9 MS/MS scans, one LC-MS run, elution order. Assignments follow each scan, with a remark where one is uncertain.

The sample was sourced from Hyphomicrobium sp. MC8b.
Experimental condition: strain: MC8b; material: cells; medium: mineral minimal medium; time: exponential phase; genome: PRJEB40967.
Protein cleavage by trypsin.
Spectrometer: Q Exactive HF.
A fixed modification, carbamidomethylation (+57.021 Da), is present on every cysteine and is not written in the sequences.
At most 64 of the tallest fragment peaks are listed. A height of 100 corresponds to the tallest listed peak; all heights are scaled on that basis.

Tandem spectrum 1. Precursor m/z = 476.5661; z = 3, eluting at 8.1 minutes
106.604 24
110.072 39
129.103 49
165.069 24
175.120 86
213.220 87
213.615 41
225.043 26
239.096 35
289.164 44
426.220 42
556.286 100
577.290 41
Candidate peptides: {"RAVNDAM(+15.99)DIHGGR": 0.80}
Labelled peaks:
556.29,b5
175.12,y1
289.16,y3
426.22,y4
213.62,y4(2+)
110.07,Imm-H

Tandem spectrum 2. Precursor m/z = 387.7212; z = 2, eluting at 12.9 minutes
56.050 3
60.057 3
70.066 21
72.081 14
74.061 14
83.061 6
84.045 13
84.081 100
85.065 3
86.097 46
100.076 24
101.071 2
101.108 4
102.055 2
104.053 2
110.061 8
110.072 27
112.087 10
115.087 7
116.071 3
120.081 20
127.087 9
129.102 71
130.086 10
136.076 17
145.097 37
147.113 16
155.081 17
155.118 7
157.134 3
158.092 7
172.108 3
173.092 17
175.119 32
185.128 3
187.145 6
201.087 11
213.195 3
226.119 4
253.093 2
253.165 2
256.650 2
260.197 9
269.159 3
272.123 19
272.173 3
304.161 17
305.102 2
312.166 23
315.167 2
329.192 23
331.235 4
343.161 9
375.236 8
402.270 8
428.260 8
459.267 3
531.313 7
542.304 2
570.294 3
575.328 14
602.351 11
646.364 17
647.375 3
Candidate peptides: {"ATAEAALK": 0.95}
Elemental formula: C33H59N9O12
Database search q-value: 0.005
Labelled peaks:
84.08,Imm-K-NH3
129.10,y1-H2O
86.10,Imm-L/I
145.10,a2
272.12,int(AEA)
173.09,b2
155.08,b2-H2O
147.11,y1
74.06,Imm-T
84.05,Imm-E-H2O
602.35,y6
130.09,y1-NH3
260.20,y2
343.16,int(AEAA)
402.27,y4
531.31,y5
101.11,Imm-K
331.24,y3
226.12,b3-H2O
102.06,Imm-E

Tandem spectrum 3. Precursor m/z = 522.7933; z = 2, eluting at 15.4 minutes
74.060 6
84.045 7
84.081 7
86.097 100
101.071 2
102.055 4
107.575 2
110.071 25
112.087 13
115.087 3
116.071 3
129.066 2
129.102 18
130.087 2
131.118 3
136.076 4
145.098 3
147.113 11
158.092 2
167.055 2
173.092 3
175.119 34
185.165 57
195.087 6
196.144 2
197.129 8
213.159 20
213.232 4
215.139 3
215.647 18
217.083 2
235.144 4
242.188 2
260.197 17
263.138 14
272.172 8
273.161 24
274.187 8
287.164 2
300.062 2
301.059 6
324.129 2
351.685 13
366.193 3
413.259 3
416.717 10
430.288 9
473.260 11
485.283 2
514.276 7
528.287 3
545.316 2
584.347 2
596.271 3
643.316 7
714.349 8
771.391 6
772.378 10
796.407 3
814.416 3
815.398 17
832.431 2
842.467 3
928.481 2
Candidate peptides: {"VLTADDRVR": 0.98}
Elemental formula: C43H77N15O15
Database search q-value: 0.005
Labelled peaks:
86.10,Imm-L/I
185.17,a2
175.12,y1
273.16,y4(2+)
213.16,b2
815.40,y7-NH3
112.09,Imm-R-NH3
473.26,y8(2+)
416.72,y7(2+)
430.29,y3
197.13,int(LT-H2O)
714.35,y6-NH3
274.19,y2
514.28,p-NH3(2+)
643.32,y5-NH3
74.06,Imm-T
528.29,y4-NH3
215.14,int(LT)
814.42,y7-H2O
366.19,y6(2+)
173.09,int(TA)
145.10,int(TA-CO)
413.26,y3-NH3
832.43,y7
158.09,y1-NH3
545.32,y4
928.48,y8-NH3

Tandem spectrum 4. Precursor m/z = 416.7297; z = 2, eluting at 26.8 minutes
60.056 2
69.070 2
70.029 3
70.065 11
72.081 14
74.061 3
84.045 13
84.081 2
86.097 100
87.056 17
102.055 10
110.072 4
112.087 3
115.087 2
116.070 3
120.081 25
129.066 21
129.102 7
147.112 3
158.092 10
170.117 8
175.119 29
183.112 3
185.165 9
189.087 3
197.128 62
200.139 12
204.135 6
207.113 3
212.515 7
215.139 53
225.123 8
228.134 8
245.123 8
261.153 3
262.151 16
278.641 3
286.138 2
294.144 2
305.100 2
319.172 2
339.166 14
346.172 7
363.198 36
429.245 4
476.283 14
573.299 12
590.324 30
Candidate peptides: no reliable match

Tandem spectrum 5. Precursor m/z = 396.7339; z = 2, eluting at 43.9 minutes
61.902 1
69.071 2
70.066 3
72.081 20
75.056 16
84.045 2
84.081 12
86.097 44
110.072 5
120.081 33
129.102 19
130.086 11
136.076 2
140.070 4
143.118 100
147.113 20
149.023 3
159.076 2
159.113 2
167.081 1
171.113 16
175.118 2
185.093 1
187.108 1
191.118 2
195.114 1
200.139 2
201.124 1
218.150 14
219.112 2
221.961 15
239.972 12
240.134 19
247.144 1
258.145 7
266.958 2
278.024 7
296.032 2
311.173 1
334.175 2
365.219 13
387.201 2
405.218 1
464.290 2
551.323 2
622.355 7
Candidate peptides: unknown

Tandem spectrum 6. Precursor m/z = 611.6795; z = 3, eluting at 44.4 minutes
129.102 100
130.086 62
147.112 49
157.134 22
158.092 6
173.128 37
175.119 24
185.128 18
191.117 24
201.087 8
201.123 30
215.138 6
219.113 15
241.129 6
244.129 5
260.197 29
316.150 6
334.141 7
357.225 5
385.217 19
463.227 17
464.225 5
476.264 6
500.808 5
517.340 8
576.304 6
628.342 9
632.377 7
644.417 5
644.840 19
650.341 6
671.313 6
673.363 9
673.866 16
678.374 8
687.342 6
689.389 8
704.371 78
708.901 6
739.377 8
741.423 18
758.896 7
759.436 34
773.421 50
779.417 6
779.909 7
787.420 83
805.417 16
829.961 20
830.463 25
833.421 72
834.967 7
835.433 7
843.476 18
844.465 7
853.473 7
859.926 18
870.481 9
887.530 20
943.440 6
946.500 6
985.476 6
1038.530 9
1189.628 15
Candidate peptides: unidentified

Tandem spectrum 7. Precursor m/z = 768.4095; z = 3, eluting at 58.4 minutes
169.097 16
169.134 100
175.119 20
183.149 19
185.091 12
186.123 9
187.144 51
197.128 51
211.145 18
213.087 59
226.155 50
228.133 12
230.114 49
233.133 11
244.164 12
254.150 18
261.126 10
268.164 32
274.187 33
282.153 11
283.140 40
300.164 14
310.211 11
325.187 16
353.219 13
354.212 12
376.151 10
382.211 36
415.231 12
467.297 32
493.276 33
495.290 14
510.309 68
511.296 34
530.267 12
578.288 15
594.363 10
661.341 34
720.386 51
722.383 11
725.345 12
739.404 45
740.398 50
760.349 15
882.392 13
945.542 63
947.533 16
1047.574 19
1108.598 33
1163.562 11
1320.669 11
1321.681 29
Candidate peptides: none found

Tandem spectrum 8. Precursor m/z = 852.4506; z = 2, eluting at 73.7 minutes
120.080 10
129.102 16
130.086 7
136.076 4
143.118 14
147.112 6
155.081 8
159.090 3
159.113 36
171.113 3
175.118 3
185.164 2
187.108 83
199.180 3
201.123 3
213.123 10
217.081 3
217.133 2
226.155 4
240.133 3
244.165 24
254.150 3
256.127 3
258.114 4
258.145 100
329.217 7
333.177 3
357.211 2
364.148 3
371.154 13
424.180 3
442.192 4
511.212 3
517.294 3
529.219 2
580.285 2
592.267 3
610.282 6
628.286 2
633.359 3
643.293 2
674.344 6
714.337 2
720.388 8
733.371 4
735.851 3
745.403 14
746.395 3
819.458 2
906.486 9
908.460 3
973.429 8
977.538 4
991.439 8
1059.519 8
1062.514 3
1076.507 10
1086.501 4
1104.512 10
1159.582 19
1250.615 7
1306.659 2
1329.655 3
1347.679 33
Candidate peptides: none found

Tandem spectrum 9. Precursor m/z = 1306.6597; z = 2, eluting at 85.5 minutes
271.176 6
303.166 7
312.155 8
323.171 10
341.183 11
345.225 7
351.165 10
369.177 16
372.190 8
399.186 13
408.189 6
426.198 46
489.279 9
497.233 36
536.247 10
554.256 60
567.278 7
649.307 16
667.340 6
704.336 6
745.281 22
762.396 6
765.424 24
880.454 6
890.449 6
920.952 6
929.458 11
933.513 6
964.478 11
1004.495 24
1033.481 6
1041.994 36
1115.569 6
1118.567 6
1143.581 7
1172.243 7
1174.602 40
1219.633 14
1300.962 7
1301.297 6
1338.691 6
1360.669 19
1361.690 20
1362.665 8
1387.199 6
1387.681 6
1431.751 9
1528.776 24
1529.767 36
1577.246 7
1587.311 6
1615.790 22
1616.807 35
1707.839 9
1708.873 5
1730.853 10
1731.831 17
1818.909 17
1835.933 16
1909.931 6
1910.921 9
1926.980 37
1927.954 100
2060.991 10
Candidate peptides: unassigned